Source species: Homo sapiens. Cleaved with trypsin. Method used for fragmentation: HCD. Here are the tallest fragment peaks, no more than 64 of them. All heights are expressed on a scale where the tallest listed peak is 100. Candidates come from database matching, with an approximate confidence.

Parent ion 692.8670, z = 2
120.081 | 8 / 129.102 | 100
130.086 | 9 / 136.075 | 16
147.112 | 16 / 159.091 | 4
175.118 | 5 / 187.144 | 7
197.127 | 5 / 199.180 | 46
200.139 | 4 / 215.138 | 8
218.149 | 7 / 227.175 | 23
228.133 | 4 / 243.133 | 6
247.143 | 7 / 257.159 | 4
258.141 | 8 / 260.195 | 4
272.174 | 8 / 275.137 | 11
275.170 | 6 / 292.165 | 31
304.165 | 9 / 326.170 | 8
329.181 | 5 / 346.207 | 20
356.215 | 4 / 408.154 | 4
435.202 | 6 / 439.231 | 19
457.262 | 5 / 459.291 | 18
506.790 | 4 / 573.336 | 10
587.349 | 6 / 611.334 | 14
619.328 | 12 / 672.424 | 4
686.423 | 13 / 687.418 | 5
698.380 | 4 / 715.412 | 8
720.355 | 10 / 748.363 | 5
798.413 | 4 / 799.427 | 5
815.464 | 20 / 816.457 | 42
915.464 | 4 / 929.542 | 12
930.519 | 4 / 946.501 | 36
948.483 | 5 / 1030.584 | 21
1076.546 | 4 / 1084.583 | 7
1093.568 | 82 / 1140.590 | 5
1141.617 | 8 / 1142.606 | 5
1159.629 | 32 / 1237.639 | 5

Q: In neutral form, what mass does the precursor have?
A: (m/z − 1.00728) × 2 = 1383.719 Da.

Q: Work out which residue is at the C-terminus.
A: Lysine, written K.

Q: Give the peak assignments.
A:
147.112: y1
275.170: y2
346.207: y3
459.291: y4
573.336: y5
686.423: y6
815.464: y7
946.501: y8
1093.568: y9
611.334: y10 2+
292.165: b2
439.231: b3
129.102: y1-H2O
130.086: y1-NH3
257.159: y2-H2O
258.141: y2-NH3
329.181: y3-NH3
1076.546: y9-NH3
275.137: b2-NH3
200.139: internal LN-CO
215.138: internal EL-CO
228.133: internal LN
243.133: internal EL
408.154: internal FME
120.081: imm(F)
136.075: imm(Y)

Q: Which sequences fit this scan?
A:
#1 YKFMELNLAQK - 99%